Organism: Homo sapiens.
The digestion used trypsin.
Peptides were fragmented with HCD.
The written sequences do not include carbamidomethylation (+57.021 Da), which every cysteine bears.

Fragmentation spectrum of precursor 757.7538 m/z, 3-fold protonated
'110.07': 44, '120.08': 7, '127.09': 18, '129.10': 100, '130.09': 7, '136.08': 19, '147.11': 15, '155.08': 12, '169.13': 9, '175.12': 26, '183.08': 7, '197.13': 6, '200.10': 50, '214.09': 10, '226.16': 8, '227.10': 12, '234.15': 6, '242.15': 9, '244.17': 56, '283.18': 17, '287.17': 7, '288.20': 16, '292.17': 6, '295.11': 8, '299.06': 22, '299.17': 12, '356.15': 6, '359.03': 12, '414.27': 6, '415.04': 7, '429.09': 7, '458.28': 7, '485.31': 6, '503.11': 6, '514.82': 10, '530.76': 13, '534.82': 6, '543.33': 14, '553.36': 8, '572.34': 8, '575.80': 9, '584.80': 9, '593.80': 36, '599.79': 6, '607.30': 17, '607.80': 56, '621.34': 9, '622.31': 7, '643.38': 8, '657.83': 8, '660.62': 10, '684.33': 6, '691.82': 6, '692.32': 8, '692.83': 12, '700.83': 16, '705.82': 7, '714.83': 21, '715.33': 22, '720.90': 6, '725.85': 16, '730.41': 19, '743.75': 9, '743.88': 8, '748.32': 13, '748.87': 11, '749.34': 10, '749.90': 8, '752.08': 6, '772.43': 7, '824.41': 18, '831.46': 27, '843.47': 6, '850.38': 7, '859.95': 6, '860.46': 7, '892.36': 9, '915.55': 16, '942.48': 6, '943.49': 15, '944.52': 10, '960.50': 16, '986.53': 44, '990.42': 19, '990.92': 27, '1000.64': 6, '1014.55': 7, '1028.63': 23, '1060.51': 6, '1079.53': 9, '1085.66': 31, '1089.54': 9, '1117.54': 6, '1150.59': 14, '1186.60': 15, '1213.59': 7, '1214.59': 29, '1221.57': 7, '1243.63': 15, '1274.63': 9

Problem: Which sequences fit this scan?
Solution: [Carbamyl]-KKPRPPPALGPEETSASAGLPK
Confidence: 0.98
Alternatives: n/a

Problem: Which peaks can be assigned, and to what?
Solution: 147.11 -> y1; 244.17 -> y2; 414.27 -> y4; 485.31 -> y5; 572.34 -> y6; 643.38 -> y7; 730.41 -> y8; 831.46 -> y9; 960.50 -> y10; 1089.54 -> y11; 1186.60 -> y12; 593.80 -> y12 2+; 1243.63 -> y13; 622.31 -> y13 2+; 859.95 -> y18 2+; 986.53 -> y20 2+; 553.36 -> b4; 915.55 -> b8; 458.28 -> b8 2+; 1028.63 -> b9; 514.82 -> b9 2+; 1085.66 -> b10; 543.33 -> b10 2+; 720.90 -> b13 2+; 1014.55 -> b20 2+; 129.10 -> y1-H2O; 130.09 -> y1-NH3; 226.16 -> y2-H2O; 584.80 -> y12-H2O 2+; 283.18 -> b2-NH3; 534.82 -> b10-NH3 2+; 1000.64 -> a9; 752.08 -> prec-NH3 3+; 242.15 -> ALG internal; 292.17 -> PPP internal; 356.15 -> PEE internal; 860.46 -> y18 2+ isotope
Apparently also in the isolation window: KLDNTTAAVQELGR, charge 2, m/z 758.41; its peaks: 175.12 -> y1; 772.43 -> y7; 843.47 -> y8; 944.52 -> y9; 1274.63 -> y12